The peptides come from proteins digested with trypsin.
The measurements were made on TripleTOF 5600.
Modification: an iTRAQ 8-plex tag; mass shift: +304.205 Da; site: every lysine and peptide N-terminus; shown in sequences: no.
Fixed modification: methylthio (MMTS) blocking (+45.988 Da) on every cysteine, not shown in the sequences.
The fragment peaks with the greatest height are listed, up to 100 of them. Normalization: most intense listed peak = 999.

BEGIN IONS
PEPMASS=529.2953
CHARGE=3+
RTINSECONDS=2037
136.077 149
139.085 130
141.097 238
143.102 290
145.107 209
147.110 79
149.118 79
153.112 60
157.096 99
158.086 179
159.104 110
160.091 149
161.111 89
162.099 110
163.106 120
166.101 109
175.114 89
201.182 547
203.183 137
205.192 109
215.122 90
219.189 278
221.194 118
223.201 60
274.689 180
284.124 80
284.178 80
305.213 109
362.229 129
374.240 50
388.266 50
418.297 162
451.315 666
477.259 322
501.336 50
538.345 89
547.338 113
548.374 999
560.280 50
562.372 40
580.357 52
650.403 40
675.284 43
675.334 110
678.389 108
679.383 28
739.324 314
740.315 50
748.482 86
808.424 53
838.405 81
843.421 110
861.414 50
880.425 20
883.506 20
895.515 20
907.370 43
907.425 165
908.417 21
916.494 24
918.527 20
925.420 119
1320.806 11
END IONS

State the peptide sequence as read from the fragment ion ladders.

The uncharged mass of the precursor at m/z 529.2953 (3+) is 1584.864 Da.

y series | from C-terminus | start H2O + H+ (19.018):
y1 451.315: +432.297 = K(+304.21)
y2 548.374: +97.059 = P
y4 748.482: +200.108 = possibly L/I + S, or T + V (order not shown)
From the last y ion to the whole peptide (MH+): 837.39 = residues left unassigned

b series, reading in from the N-terminus, initial value a proton (1.007):
b1 362.229: +361.222 = G with the terminal +304.21
b2 477.259: +115.030 = D
b4 739.324: +262.065 = possibly C(+45.99) + L/I, or D + M(+15.99), or M + M (order not shown)
b5 838.405: +99.081 = V
b6 925.420: +87.015 = S
Gap between the last b ion and the whole peptide (MH+, less water): 642.44 = residues left unassigned

Between the cleavages of b 925.420 and y 548.374, by the precursor mass: 113.08 = L/I

Reading, N- to C-terminus: GD[262.065]VSLPK (unresolved stretches are given as masses). Leu and Ile weigh the same, so both are written L.

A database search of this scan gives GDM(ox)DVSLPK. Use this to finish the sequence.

262.065 = M(ox)D (calculated 262.062)
Peptide mass: 1584.864 Da (calculated).

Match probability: 0.99
Assigned peaks:
274.689,y2^2
305.213,tag ion
362.229,b1
451.315,y1
477.259,b2
548.374,y2
739.324,b4
748.482,y4
838.405,b5
907.425,b6-18
925.420,b6